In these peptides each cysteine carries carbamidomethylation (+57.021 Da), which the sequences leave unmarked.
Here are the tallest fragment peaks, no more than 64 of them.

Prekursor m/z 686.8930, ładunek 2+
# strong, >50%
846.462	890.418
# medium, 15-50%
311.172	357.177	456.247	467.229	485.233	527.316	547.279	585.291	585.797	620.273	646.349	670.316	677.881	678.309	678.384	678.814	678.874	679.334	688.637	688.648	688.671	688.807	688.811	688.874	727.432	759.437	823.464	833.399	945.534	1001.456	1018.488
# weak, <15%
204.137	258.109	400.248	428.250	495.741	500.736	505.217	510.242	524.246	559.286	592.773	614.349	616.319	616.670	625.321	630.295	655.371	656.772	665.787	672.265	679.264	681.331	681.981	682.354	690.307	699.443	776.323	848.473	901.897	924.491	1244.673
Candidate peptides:
1. KGEIVSIVGASGAGK, secure
Mods: none
Molecular formula: C59H105N17O20
Theoretical neutral mass: 1371.7722 Da
Precursor mass error: -0.5 ppm
Backbone bonds with an ion: 7 of 14
Precursor neutral mass: 1371.771 Da
Residues whose order the peaks leave open: G2-I4, G9-A13, G14-K15
Peak identities: 204.14 (y2); 428.25 (b4); 527.32 (b5); 547.28 (y7); 614.35 (b6); 646.35 (y8); 677.88 (precursor-H2O²⁺); 678.38 (precursor-NH3²⁺); 727.43 (b7); 759.44 (y9); 846.46 (y10); 945.53 (y11); 1244.67 (y14)
Apparently also in the isolation window: EAGVQGFTEPDPK [z=2] - 258.11 (b3); 357.18 (b4); 456.25 (y4); 485.23 (b5); 833.40 (y7); 890.42 (y8)

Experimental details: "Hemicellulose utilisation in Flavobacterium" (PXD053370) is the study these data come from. The origin of the sample is Flavobacterium sp. F52. Sample conditions: material: whole cells; medium: minimal A medium with glucose. The protease used was trypsin. The data come from Orbitrap Fusion.